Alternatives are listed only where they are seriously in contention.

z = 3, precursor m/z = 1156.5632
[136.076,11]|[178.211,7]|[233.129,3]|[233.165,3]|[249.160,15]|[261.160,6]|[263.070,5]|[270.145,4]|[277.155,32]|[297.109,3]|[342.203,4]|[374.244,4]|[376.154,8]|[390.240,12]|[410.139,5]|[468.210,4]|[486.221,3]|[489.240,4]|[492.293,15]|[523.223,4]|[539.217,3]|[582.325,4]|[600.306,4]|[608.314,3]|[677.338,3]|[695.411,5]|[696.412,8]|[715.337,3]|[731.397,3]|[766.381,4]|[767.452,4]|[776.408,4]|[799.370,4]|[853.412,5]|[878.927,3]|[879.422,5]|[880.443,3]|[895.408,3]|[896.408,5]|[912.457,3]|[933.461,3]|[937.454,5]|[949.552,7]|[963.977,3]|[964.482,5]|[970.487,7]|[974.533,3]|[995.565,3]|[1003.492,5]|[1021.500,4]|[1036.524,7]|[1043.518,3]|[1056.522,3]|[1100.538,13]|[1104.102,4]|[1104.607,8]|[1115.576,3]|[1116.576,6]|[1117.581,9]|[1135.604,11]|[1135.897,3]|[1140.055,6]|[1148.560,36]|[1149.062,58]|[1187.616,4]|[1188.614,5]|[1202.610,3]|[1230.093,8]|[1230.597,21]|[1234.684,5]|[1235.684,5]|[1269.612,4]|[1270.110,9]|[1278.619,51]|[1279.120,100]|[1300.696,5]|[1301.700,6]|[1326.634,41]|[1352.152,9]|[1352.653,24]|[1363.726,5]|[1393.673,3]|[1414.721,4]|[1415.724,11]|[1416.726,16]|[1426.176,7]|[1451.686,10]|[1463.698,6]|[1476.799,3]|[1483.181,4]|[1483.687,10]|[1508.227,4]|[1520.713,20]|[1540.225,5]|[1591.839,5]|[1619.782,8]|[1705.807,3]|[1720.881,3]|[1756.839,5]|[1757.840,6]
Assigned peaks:
492.293  y4
1043.518  y9
1100.538  y10 +G
1326.634  y12 +PE
1463.698  y13 +H
1520.713  y14 +G
1619.782  y15 +V
1756.839  y16 +H
878.927  y16²⁺
963.977  y18²⁺ +GL
1056.522  y20²⁺ +AN
1148.560  y22²⁺ +PS
1230.093  y23²⁺ +Y
1278.619  y24²⁺ +P
1352.152  y25²⁺ +F
1483.181  y27²⁺ +DM(+15.99)
277.155  b2 +LY
390.240  b3 +I
912.457  b7
1269.612  b10 +PYP
1140.055  y22-NH3²⁺
1270.110  y24-NH3²⁺
249.160  a2
342.203  int(ILD)
376.154  int(LDM(+15.99))
410.139  int(DM(+15.99)F)
489.240  int(ILDM(+15.99))
523.223  int(LDM(+15.99)F)
136.076  Imm-Y
879.422  y16²⁺ M+1
964.482  y18²⁺ M+1
1149.062  y22²⁺ M+1
1230.597  y23²⁺ M+1
1279.120  y24²⁺ M+1
1352.653  y25²⁺ M+1
1483.687  y27²⁺ M+1
1757.840  y16 M+1
Sequence: LYILDM(+15.99)FPYPSANGLHVGHPEGYTATDIFGR (very high)
PTMs: oxidation on M6; Monoisotopic mass: 3466.6656 Da; Mass error: +0.6 ppm; Intensity explained: 65%; Stretches of unproven order: L1-Y2, D5-M6, A12-N13, G14-L15, P20-E21, Y23-D27, I28-R31

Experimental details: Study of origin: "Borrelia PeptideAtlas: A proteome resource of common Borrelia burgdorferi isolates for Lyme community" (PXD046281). Source organism: Borreliella burgdorferi. Sample details: run type: fraction series; strain: B31-5A4; extract: total proteome, high pH reversed-phase fractionation; fraction: fraction 12.